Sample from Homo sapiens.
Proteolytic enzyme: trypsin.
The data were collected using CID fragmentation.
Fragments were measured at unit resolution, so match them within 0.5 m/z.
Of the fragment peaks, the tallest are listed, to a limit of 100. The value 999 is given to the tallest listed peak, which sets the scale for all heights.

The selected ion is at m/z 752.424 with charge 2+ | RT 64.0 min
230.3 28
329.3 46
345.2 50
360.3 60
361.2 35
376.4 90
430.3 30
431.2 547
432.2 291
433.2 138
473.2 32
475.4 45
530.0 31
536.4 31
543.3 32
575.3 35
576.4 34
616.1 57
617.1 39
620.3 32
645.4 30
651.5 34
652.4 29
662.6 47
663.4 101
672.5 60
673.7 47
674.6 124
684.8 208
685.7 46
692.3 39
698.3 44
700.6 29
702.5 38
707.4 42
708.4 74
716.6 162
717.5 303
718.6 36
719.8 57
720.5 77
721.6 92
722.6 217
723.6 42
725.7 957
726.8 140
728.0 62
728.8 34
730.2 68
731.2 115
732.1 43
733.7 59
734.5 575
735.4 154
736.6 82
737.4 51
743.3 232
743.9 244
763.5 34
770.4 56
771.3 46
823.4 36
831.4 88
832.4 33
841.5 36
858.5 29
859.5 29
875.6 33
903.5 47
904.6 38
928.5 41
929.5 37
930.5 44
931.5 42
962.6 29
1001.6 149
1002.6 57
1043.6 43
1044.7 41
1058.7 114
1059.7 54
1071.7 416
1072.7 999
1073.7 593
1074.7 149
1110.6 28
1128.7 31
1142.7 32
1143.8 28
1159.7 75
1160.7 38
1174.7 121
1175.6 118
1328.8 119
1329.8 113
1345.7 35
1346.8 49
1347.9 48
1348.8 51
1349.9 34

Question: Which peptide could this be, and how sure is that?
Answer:
#1 C(+57.02)LATGPGIASTVK(+229.16) (prob. 99%)

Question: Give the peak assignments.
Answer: 734.5 -> y5, 717.5 -> y5-NH3, 743.3 -> precursor-H2O²⁺, 735.4 -> y5 13C, 1001.6 -> y8, 1058.7 -> y9, 663.4 -> y4, 376.4 -> y1, 1159.7 -> y10, 1002.6 -> y8 13C, 770.4 -> b8, 1059.7 -> y9 13C, 345.2 -> b3, 928.5 -> b10, 1160.7 -> y10 13C, 718.6 -> y5-NH3 13C, 823.4 -> b9-H2O, 841.5 -> b9, 1142.7 -> y10-NH3, 1128.7 -> b12, 1110.6 -> b12-H2O, 1143.8 -> y10-NH3 13C

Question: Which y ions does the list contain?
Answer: y1, y4, y5, y8, y9 and y10.

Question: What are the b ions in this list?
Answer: b3, b8, b9, b10 and b12.

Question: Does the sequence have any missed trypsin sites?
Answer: No missed cleavages.